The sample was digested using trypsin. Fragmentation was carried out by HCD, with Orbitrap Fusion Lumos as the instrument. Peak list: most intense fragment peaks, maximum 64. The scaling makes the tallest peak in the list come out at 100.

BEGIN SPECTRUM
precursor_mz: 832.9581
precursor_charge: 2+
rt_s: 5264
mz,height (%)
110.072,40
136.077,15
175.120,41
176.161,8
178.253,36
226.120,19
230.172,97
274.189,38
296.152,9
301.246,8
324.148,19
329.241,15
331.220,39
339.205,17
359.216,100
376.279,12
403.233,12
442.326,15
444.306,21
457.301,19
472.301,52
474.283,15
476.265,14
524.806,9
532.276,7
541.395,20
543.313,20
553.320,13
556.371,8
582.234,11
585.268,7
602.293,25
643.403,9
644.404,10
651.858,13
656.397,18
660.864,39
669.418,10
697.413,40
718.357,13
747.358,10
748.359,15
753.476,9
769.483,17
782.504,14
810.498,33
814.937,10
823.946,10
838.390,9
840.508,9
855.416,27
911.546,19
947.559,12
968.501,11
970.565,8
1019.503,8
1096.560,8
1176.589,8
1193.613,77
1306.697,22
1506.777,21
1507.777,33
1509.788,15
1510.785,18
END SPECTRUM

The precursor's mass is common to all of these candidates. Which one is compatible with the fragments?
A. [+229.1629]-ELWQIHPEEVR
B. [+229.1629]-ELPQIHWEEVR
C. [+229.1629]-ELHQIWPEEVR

It's B: [+229.1629]-ELPQIHWEEVR. Matched b and y ions per candidate: 8 for A, 16 for B and 8 for C.

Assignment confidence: very high
Fragment annotation:
* 110.072 = immonium H
* 175.120 = y1
* 226.120 = int PQ
* 230.172 = tag ion
* 274.189 = y2
* 296.152 = int HW-CO
* 324.148 = int HW
* 331.220 = a1
* 339.205 = int LPQ
* 359.216 = b1
* 403.233 = y3
* 444.306 = a2
* 472.301 = b2
* 474.283 = b6++
* 476.265 = int PQIH
* 532.276 = y4
* 582.234 = int HWEE
* 669.418 = a4
* 697.413 = b4
* 718.357 = y5
* 782.504 = a5
* 810.498 = b5
* 823.946 = prec-H2O++
* 838.390 = y6-NH3
* 855.416 = y6
* 947.559 = b6
* 968.501 = y7
* 1096.560 = y8
* 1176.589 = y9-NH3
* 1193.613 = y9
* 1306.697 = y10